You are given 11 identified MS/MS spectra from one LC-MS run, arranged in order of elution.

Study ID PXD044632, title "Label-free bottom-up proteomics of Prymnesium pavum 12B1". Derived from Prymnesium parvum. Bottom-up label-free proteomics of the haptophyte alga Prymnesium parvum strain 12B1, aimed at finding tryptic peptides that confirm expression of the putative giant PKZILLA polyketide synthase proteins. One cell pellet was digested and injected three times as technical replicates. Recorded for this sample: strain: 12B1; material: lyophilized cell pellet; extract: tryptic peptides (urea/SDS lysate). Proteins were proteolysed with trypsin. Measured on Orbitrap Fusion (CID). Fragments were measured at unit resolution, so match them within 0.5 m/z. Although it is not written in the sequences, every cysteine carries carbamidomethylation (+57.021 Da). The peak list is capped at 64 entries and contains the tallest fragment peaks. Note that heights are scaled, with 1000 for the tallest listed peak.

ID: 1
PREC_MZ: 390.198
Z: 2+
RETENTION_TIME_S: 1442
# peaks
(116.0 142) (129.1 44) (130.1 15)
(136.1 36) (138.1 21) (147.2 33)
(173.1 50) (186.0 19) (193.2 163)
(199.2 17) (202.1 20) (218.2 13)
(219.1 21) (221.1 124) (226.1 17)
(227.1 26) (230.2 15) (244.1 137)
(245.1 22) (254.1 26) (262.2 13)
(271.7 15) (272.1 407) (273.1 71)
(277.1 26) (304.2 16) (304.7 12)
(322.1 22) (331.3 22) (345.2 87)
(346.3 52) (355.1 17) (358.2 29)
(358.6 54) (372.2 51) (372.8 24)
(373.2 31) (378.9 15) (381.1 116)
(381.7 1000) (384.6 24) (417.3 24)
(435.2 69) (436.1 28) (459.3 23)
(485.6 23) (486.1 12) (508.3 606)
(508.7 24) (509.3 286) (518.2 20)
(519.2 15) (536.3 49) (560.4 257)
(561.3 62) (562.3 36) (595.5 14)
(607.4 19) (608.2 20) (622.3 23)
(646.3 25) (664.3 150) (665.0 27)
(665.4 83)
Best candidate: DGVYTKP (0.99)
Modified residues: none; Molecular formula: C35H54N8O12; Intensity explained: 39%; Species: Prymnesium parvum
Annotation:
508.3  y4
272.1  b3
664.3  y6 or b6
116.0  y1
244.1  y2 or a3
381.1  precursor-H2O²⁺
345.2  y3
435.2  b4
173.1  b2
536.3  b5
136.1  imm(Y)
436.1  b4+i
227.1  y2-NH3
254.1  b3-H2O
518.2  b5-H2O

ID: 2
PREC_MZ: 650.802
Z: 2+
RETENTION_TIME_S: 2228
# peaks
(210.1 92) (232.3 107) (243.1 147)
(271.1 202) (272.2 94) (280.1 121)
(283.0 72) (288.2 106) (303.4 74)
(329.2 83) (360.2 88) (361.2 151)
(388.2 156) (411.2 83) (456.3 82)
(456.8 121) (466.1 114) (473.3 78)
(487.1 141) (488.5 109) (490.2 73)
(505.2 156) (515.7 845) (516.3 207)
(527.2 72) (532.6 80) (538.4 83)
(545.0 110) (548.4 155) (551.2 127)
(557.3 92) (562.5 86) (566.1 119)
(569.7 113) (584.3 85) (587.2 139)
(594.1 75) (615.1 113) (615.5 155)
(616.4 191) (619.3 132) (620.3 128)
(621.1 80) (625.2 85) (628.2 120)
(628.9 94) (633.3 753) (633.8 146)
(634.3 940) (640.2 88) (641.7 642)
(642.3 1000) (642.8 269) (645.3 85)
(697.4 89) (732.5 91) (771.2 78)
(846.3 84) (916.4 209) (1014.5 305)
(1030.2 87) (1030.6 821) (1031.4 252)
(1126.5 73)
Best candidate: GAAAPSDGWQQGR (0.99)
Modified residues: none; Molecular formula: C54H81N19O19; Intensity explained: 31%; Species: Prymnesium parvum
Annotation:
515.7  y9²⁺
1030.6  y9
641.7  precursor-H2O²⁺
1031.4  y9+i
916.4  y8-NH3
271.1  b4
243.1  a4
551.2  y10²⁺
488.5  y4
232.3  y2
360.2  y3
846.3  y7
1126.5  b12

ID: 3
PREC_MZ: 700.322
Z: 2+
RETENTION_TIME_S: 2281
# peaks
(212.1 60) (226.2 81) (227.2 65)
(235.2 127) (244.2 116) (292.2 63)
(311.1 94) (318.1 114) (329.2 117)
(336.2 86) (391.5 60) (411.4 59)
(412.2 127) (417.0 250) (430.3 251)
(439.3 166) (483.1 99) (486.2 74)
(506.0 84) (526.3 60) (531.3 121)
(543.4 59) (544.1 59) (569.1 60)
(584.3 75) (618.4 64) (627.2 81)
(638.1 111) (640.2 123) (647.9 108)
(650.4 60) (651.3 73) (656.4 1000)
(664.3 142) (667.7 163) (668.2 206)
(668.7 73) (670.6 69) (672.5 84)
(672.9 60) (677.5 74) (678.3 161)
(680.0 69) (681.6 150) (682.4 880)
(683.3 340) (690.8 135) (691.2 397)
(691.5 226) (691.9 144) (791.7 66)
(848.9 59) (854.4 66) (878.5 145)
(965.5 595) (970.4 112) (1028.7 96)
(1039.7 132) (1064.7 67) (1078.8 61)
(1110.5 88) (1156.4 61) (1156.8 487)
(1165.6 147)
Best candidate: SM[+15.9949]TVSSIM[+15.9949]TPADK (0.99)
Modified residues: oxidation on M2 and oxidation on M8; Molecular formula: C56H98N14O23S2; Intensity explained: 25%; Species: Prymnesium parvum
Annotation:
965.5  y9
691.2  precursor-H2O²⁺
430.3  y4
678.3  y6
1165.6  y11
878.5  y8
235.2  b2
531.3  y5
244.2  y2-H2O
318.1  b3-H2O
970.4  b9
336.2  b3
1064.7  y10

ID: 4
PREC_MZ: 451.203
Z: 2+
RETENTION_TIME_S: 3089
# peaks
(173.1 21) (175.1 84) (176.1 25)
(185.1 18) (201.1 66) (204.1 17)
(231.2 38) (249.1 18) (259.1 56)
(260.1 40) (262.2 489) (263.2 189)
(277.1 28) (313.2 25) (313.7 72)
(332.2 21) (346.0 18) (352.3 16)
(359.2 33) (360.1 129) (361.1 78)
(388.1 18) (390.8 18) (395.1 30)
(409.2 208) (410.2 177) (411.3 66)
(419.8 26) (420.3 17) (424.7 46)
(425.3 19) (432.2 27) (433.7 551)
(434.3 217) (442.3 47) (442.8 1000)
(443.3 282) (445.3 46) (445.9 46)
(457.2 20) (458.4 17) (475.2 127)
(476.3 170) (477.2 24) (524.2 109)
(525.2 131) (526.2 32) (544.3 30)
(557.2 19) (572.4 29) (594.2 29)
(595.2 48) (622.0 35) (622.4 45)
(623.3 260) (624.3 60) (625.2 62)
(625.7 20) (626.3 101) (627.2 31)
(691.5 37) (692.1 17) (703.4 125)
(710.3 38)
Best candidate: EFTDFSR (0.98)
Modified residues: none; Molecular formula: C40H56N10O14; Intensity explained: 22%; Species: Prymnesium parvum
Annotation:
262.2  y2
409.2  y3
360.1  b3-H2O
475.2  b4-H2O
524.2  y4
175.1  y1
625.2  y5
259.1  b2-H2O
277.1  b2
313.2  y5²⁺

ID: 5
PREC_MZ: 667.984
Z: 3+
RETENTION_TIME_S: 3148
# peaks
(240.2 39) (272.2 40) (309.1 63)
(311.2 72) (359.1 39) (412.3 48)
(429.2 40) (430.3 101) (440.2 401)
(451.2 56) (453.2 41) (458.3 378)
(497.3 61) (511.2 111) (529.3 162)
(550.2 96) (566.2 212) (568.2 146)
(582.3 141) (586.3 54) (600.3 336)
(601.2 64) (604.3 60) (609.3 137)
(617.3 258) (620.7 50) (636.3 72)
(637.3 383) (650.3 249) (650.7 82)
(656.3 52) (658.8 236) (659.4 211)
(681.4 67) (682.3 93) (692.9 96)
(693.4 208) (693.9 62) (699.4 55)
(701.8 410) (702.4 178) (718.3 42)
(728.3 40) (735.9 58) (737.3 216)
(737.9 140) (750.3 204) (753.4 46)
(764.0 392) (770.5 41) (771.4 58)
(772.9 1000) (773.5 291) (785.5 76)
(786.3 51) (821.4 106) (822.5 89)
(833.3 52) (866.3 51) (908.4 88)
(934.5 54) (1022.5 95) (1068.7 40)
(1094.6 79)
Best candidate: AAESVAAGKPWTDTPESER (0.99)
Modified residues: none; Molecular formula: C85H132N24O32; Intensity explained: 50%; Species: Prymnesium parvum
Annotation:
772.9  y14²⁺
701.8  y12²⁺
440.2  b5-H2O
764.0  y14-H2O²⁺
458.3  b5
600.3  b7
617.3  y5
737.3  y13²⁺
529.3  b6
582.3  b7-H2O
609.3  y10²⁺
511.2  b6-H2O
430.3  a5
785.5  b9
601.2  b7+i
309.1  y5²⁺
934.5  y8
833.3  y7
718.3  y6
272.2  b3
1068.7  b11
359.1  b4

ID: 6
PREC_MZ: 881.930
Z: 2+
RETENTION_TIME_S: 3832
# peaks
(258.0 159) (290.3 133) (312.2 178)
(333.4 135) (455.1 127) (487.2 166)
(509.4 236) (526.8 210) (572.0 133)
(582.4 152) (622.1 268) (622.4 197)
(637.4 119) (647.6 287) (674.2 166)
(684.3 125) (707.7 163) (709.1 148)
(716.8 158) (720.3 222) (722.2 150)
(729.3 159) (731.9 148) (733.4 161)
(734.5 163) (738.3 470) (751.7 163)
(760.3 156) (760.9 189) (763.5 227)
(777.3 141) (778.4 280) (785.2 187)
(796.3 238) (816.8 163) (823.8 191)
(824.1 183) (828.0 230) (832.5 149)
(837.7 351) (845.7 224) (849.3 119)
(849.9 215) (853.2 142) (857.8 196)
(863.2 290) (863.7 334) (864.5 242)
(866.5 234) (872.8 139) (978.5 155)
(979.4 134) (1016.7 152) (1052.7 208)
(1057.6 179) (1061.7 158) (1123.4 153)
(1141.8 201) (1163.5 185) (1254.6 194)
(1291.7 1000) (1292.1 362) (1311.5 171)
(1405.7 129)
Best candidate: TQQNPESTVGVLSM[+15.9949]AGK (0.90)
Modified residues: oxidation on M14; Molecular formula: C72H123N21O28S; Intensity explained: 19%; Species: Prymnesium parvum
Annotation:
1291.7  y13
778.4  y8
509.4  y5
622.4  y6
1254.6  b12
785.2  b7
978.5  y10
1405.7  y14
455.1  b4-NH3

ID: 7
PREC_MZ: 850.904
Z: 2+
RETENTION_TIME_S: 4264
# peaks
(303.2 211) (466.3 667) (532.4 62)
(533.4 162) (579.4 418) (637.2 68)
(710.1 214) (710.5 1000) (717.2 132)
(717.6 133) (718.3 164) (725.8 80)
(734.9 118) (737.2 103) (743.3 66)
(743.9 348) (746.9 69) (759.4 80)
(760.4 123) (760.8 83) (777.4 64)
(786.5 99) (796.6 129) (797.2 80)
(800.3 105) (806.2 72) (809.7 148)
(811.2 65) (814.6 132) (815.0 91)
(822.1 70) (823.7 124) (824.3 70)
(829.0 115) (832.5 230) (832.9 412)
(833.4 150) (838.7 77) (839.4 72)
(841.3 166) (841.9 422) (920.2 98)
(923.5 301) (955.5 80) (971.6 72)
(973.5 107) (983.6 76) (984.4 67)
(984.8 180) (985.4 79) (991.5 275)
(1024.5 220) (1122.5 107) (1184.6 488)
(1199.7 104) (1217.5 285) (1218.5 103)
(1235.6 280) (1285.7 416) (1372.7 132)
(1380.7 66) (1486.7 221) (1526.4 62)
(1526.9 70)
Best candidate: TLGGSTCTNVMLYQR (0.99)
Modified residues: only the fixed ones; Molecular formula: C70H117N21O24S2; Intensity explained: 60%; Species: Prymnesium parvum
Annotation:
710.5  y5
466.3  y3
1184.6  y9
841.9  precursor-H2O²⁺
579.4  y4
1285.7  y10
743.9  y13²⁺
923.5  y7
1217.5  b12-H2O
1235.6  b12
991.5  b10
1486.7  y13
1024.5  y8
303.2  y2
809.7  y6
1372.7  y11
760.4  b8-H2O
734.9  y13-H2O²⁺
973.5  b10-H2O
1122.5  b11
800.3  y14²⁺
1218.5  b12-H2O+i
1526.9  b14
1380.7  b13-H2O

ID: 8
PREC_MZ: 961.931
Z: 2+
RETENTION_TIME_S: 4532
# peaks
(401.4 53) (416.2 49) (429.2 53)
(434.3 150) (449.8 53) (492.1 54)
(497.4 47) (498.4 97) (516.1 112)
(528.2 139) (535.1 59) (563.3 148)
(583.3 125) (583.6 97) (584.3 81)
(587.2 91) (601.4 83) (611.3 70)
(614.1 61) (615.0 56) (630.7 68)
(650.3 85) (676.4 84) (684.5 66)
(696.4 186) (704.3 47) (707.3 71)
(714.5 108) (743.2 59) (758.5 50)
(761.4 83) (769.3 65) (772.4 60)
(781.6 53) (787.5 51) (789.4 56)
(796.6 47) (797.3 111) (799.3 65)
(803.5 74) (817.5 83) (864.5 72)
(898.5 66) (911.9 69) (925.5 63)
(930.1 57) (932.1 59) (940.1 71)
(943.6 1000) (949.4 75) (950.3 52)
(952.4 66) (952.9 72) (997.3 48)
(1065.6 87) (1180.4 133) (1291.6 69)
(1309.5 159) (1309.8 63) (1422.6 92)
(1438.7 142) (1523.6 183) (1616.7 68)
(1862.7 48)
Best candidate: ASQITLEDDSNVDDLCK (0.99)
Modified residues: only the fixed ones; Molecular formula: C77H127N21O34S; Intensity explained: 18%
Annotation:
1523.6  y13
1309.5  y11
1180.4  y10
1422.6  y12
1065.6  y9
650.3  y5
952.9  precursor-H2O²⁺
1291.6  y11-H2O
1616.7  b15
535.1  y4
743.2  b7

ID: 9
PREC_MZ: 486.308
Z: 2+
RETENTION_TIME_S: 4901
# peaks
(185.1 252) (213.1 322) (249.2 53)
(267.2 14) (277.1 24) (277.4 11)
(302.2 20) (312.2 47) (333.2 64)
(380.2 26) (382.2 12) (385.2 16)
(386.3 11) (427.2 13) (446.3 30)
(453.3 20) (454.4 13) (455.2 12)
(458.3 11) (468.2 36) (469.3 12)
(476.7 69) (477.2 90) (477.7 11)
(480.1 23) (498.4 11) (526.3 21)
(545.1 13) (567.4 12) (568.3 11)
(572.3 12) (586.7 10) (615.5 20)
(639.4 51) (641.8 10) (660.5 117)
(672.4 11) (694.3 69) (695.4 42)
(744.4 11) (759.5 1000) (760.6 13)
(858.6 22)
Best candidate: LVVDVLSVK (0.99)
Modified residues: none; Molecular formula: C45H82N10O13; Intensity explained: 77%; Species: Prymnesium parvum
Annotation:
759.5  y7
213.1  b2
185.1  a2
660.5  y6
477.2  precursor-H2O²⁺
333.2  y3
639.4  b6
312.2  b3
446.3  y4
380.2  y7²⁺
858.6  y8
526.3  b5
760.6  y7+i

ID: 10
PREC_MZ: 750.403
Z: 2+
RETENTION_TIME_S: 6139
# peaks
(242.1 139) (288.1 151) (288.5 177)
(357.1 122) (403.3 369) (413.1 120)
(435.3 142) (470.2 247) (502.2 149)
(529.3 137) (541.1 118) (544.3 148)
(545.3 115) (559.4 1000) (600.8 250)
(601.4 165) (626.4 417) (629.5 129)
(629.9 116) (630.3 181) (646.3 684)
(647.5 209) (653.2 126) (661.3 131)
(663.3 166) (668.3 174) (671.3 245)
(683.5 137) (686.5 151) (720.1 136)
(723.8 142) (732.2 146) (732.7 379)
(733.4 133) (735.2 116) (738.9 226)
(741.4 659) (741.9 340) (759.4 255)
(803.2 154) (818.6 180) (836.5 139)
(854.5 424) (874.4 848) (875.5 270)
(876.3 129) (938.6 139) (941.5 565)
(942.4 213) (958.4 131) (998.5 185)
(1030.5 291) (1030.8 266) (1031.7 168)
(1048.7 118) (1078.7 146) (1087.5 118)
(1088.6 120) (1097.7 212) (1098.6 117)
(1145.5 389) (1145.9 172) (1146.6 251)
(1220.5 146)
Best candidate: GAILDGVDLSGVDLR (0.99)
Modified residues: none; Molecular formula: C64H110N18O23; Intensity explained: 53%; Species: Prymnesium parvum
Annotation:
559.4  y5
874.4  y8
646.3  y6
941.5  b10
854.5  b9
626.4  b7
1145.5  y11
403.3  y3
741.9  precursor-H2O²⁺
1030.5  y10
875.5  y8+i
759.4  y7
470.2  b5
942.4  b10+i
1097.7  b12
647.5  y6+i
998.5  b11
288.5  y2
686.5  y13²⁺
502.2  y4
836.5  b9-H2O
242.1  b3
1098.6  b12+i
629.9  y12²⁺

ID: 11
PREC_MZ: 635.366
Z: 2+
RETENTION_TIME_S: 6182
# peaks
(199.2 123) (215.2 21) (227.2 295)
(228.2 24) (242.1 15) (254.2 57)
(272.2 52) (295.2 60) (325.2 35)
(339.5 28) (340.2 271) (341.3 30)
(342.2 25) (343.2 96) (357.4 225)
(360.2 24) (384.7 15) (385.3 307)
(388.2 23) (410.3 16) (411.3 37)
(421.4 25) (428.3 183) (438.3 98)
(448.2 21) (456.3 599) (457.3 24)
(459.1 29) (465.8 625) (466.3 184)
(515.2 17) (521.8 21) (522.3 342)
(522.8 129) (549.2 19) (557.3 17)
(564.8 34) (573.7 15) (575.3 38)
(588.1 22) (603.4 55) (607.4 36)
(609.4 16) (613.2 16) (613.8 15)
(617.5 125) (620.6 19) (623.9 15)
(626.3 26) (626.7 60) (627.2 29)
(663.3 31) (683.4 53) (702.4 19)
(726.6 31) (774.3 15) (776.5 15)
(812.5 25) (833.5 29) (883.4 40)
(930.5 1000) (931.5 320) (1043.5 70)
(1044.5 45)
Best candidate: LLLPGLNTSWR (0.99)
Modified residues: none; Molecular formula: C59H96N16O15; Intensity explained: 52%; Species: Prymnesium parvum
Annotation:
930.5  y8
465.8  y8²⁺
522.3  y9²⁺
931.5  y8+i
227.2  b2
340.2  b3
199.2  a2
343.2  y2-H2O
1043.5  y9
1044.5  y9+i
607.4  b6
663.3  y5
833.5  y7
448.2  y3
549.2  y4